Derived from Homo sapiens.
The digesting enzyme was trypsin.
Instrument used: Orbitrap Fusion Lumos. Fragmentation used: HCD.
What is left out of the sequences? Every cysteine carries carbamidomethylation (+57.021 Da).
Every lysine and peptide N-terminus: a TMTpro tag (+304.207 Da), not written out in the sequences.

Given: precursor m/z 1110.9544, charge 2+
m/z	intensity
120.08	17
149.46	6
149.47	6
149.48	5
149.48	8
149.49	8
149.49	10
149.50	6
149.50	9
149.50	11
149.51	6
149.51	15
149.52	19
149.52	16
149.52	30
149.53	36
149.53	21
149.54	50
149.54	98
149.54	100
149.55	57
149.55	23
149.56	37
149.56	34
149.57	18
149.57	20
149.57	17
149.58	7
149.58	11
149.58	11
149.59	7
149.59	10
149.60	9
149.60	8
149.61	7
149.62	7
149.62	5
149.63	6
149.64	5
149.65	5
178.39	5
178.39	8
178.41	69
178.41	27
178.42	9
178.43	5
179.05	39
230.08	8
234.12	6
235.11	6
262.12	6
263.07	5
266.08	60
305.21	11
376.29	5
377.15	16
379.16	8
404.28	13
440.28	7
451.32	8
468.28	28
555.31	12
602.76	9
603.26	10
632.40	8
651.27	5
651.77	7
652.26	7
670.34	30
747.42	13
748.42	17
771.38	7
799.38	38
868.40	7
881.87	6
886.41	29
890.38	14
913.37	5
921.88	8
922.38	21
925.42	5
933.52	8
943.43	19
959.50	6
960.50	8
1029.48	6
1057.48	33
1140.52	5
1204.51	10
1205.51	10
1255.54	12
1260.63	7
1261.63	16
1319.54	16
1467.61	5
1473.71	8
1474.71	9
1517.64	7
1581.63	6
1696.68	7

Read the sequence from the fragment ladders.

The 2+ precursor ion, m/z 1110.9544, has neutral mass 2219.894 Da.

From the C-terminus, the y series, with water plus one proton (19.018) as its origin:
y1 179.05: +160.03 = C(+57.02)
y2 266.08: +87.03 = S
y3 379.16: +113.08 = L/I
Last y ion to whole peptide (MH+): 1841.74 = a gap, left open

For the b series, read from the N-terminus and start from a proton (1.007):
b1 468.28: +467.27 = Y with the terminal +304.21
b2 555.31: +87.03 = S
b3 670.34: +115.03 = D
b4 799.38: +129.04 = E
b5 886.41: +87.03 = S
b6 943.43: +57.02 = G
b7 1057.48: +114.05 = N
b8 1204.51: +147.03 = M(+15.99)
b9 1319.54: +115.03 = D
b11 1581.63: +262.09 = tentatively D + F, or M + M, order unknown

From b 1581.63, y 379.16 and the neutral mass: 261.12 = tentatively F + N, order unknown

These singly charged ions give only part of the sequence: YSDESGNM[Oxidation]D[262.09 Da][261.12 Da]LSC. Each L may be isoleucine.

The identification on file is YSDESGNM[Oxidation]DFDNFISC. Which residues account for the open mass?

FD accounts for the 262.09 gap (calc. 262.095).
NF accounts for the 261.12 gap (calc. 261.111).
Total: 2219.895 Da calculated, 2219.894 Da from the precursor.

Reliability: 0.99
Labelled peaks: 266.08 is y2 | 179.05 is y1 | 799.38 is b4 | 1057.48 is b7 | 670.34 is b3 | 886.41 is b5 | 468.28 is b1 | 943.43 is b6 | 120.08 is immonium F | 377.15 is int FDN | 1319.54 is b9 | 555.31 is b2 | 1255.54 is b9-CH4SO | 305.21 is cleaved tag | 1205.51 is b8 isotope | 1204.51 is b8 | 379.16 is y3 | 440.28 is a1 | 771.38 is a4 | 1517.64 is b11-CH4SO | 868.40 is b5-H2O | 1029.48 is a7 | 1581.63 is b11 | 925.42 is b6-H2O | 1140.52 is b8-CH4SO